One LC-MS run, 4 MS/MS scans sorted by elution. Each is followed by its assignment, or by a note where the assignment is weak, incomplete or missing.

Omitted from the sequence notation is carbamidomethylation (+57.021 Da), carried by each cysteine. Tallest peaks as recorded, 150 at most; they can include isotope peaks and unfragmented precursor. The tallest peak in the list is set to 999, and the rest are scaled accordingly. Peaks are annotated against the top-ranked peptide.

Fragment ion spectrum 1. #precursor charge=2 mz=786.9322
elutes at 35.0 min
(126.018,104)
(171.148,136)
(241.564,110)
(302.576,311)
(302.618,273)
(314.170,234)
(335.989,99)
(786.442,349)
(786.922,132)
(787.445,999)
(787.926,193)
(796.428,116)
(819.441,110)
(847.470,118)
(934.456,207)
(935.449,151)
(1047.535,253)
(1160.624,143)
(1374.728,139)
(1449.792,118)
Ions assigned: y(8) at 819.441; y(9) +D at 934.456; y(10) +L at 1047.535; y(11) +L at 1160.624; y(13) +DV at 1374.728; b(3) +VVD at 314.170; a(2) at 171.148
Leading candidate: VVDVLLDEKTSGAAR - 90%
Cleavages seen: 6 of 14 | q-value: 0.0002

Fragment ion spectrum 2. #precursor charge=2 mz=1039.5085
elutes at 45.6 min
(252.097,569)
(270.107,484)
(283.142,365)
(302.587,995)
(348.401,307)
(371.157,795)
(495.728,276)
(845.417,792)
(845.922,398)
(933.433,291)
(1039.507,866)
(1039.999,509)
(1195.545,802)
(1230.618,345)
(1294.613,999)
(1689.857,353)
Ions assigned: y(10) at 1195.545; y(11) +V at 1294.613; y(15) at 1689.857; b(16)^2 at 845.417; b(3)-H2O at 270.107; b(4)-H2O at 371.157; parent^2 at 1039.507; int. PAN at 283.142; b(16)^2 iso1 at 845.922
Leading candidate: [Acetyl]-ASSTPANIVSDSELM[Oxidation]KNQK - 60% or something unlisted - 40%

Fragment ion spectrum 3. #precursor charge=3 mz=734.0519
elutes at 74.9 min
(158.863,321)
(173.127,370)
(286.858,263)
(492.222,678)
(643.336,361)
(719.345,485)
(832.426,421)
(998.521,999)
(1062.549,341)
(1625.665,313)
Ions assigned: y(4) at 492.222; y(6) +NI at 719.345; y(7) +I at 832.426; b(10) at 998.521; a(2) at 173.127
Leading candidate: SLDGARVEAVLEQINIACNK - 60% or something unlisted - 40%

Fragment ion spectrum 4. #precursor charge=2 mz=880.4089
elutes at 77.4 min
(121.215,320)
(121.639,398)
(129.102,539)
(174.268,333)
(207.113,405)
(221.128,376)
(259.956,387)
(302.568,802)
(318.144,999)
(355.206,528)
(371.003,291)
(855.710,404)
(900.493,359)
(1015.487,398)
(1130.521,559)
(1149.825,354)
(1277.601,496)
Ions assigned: y(3) +HAK at 355.206; y(7) at 900.493; y(8) +D at 1015.487; y(9) +D at 1130.521; y(10) +F at 1277.601; y(1)-H2O at 129.102; b(3)-H2O at 318.144; a(2) at 207.113
Leading candidate: FSTFFDDLM[Oxidation]WVHAK - 90%
Cleavages seen: 5 of 13 | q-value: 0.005

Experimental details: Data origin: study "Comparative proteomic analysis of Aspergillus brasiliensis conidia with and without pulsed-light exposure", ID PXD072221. This one is from Aspergillus brasiliensis CBS 101740. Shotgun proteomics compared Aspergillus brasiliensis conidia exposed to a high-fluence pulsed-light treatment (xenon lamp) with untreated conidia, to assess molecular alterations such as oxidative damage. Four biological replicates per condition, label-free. Sample details: strain: CBS 101740; material: conidia; treatment: untreated control; dose: 0 J/cm2. Enzyme: trypsin. These spectra were measured on Q Exactive HF.